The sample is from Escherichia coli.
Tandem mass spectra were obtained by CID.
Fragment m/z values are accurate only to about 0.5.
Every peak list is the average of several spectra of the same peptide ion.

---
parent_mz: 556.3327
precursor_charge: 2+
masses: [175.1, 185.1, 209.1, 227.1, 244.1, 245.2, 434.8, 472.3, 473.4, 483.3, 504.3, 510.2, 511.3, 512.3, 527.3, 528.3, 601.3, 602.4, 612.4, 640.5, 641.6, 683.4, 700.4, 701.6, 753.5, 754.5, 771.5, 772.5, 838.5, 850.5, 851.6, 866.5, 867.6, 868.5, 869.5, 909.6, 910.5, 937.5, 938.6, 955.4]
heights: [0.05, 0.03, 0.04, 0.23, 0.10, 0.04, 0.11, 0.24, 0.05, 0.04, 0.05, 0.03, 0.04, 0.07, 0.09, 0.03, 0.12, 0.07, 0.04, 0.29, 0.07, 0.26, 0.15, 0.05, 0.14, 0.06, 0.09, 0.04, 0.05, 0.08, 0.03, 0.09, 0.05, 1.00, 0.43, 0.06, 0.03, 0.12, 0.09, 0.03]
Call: SRPAVELLAR
Estimated confidence: very strong, 99%
PTMs: none
Bonds covered: 8 of 9
Marked peaks:
mz,ion
868.5,y8
869.5,y8 isotope
640.5,b6
683.4,y6-NH3
472.3,y4
227.1,b2-NH3
700.4,y6
753.5,b7
601.3,y5
937.5,b9
434.8,y8^2
244.1,b2
771.5,y7
866.5,b8
850.5,y8-H2O
641.6,b6 isotope
909.6,a9
867.6,b8 isotope
175.1,y1
473.4,y4 isotope
701.6,y6 isotope
838.5,a8
772.5,y7 isotope
511.3,b5
483.3,a5
612.4,a6
851.6,y8-H2O isotope